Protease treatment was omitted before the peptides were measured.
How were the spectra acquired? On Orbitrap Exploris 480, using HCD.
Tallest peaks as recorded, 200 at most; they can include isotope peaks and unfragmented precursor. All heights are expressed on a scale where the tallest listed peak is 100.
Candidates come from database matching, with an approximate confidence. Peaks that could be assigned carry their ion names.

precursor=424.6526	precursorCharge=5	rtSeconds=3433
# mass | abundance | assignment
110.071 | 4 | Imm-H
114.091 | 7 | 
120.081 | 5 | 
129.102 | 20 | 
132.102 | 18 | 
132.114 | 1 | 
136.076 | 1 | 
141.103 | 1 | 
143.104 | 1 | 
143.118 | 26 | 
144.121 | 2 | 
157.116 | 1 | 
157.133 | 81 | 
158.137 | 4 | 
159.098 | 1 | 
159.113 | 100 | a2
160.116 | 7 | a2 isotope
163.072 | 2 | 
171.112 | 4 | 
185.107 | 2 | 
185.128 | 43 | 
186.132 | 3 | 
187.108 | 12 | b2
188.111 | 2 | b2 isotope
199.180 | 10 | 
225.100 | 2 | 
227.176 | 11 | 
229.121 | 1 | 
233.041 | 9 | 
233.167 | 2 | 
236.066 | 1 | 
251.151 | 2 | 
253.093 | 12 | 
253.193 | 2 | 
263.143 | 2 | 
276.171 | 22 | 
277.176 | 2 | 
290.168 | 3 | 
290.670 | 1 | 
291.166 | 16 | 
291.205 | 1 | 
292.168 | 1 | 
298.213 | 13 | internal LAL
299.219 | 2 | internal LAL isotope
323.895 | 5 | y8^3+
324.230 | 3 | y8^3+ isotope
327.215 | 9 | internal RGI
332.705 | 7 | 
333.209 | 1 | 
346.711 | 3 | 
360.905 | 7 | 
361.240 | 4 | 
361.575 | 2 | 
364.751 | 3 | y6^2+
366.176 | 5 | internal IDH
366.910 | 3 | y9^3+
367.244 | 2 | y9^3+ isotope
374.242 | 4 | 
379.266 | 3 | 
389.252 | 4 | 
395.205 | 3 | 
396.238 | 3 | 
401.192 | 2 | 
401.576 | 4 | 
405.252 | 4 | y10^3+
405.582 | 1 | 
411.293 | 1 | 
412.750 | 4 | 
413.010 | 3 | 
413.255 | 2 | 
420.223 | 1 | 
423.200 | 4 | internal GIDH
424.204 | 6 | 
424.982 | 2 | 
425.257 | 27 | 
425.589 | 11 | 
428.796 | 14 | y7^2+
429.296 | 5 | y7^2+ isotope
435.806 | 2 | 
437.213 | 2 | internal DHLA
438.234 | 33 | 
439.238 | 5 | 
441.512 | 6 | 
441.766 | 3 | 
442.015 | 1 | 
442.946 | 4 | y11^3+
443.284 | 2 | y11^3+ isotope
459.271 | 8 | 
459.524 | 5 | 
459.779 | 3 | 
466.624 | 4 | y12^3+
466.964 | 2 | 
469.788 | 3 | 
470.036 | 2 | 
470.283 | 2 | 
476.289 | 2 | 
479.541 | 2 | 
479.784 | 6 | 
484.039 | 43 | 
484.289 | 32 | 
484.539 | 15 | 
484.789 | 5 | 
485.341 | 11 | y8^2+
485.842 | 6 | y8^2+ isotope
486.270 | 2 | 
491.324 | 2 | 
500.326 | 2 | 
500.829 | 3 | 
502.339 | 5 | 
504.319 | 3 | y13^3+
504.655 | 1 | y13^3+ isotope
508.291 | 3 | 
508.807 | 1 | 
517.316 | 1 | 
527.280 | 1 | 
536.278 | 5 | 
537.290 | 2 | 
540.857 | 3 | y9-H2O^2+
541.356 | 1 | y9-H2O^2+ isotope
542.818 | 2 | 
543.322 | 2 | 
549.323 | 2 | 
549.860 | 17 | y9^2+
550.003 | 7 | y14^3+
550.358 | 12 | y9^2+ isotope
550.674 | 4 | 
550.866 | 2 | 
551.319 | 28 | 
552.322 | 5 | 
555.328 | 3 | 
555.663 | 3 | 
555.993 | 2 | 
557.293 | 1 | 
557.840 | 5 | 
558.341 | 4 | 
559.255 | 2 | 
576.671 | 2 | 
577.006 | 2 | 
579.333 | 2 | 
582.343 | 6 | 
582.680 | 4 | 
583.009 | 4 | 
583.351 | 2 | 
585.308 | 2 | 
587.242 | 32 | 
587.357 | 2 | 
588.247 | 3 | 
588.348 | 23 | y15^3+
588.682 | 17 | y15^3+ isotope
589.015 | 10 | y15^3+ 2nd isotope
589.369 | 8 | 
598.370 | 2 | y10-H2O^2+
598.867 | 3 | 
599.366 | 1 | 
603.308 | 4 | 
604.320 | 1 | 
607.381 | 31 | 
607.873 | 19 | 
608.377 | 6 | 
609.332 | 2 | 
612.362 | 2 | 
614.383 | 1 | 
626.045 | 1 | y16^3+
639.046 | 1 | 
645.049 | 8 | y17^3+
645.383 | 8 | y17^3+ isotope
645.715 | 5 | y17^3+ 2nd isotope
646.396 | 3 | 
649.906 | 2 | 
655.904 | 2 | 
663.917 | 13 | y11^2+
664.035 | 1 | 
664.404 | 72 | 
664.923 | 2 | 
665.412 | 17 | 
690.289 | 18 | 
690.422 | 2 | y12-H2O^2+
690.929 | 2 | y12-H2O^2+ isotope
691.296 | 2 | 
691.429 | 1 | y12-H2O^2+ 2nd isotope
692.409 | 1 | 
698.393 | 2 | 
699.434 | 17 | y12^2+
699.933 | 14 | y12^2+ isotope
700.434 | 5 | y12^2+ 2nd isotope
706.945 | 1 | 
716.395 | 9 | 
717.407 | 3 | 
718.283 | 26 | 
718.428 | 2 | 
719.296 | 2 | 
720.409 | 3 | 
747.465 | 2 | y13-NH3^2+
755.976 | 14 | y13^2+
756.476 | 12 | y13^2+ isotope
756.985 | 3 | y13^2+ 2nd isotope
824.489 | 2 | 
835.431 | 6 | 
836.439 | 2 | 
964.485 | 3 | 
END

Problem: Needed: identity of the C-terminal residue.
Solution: Valine (V)

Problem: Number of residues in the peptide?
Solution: The peptide has 19 residues.

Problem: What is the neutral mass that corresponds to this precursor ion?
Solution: From (m/z − 1.00728) × 5 we get 2118.227 Da.

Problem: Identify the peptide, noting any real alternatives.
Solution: SVGIDHLALDEIKKRGIRV
Estimated confidence: very strong, 99%
Other contenders: none close

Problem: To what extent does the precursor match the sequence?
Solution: Error in ppm: -0.3 (calculated m/z 424.6527).

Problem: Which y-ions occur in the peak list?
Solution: y6, y7, y8, y9, y10, y11, y12, y13, y14, y15, y16 and y17.

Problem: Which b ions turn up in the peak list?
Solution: b2.